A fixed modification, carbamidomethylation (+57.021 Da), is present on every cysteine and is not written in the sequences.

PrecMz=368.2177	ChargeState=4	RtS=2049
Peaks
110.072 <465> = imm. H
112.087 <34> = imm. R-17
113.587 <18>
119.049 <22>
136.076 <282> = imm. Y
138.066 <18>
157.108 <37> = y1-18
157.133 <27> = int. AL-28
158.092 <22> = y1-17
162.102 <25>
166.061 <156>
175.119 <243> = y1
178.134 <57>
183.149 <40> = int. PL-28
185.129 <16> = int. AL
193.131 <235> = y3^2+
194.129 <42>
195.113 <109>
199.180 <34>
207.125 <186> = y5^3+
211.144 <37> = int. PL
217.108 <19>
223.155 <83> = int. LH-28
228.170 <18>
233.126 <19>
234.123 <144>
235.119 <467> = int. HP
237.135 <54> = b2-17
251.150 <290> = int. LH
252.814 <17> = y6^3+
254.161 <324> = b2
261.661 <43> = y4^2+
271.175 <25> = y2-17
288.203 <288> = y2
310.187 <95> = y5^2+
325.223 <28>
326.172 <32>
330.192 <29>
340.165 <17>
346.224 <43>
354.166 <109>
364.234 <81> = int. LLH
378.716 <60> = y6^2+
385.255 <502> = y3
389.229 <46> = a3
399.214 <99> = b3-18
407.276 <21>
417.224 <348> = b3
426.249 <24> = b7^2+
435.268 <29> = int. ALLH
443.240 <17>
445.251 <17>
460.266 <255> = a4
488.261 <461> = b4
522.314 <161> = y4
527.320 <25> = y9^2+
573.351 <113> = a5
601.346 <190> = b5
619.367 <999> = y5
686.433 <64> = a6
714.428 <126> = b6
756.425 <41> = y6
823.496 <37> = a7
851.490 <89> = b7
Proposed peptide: RPYALLHPHPLR
Confidence: 0.99
Not ruled out: none in contention
Mods: none | Precursor mass error: +0.1 ppm | Explained intensity: 88% | Bonds covered: 10 of 11

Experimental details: Organism(s): Homo sapiens. Protease for the digest: trypsin. Fragmentation was carried out by HCD.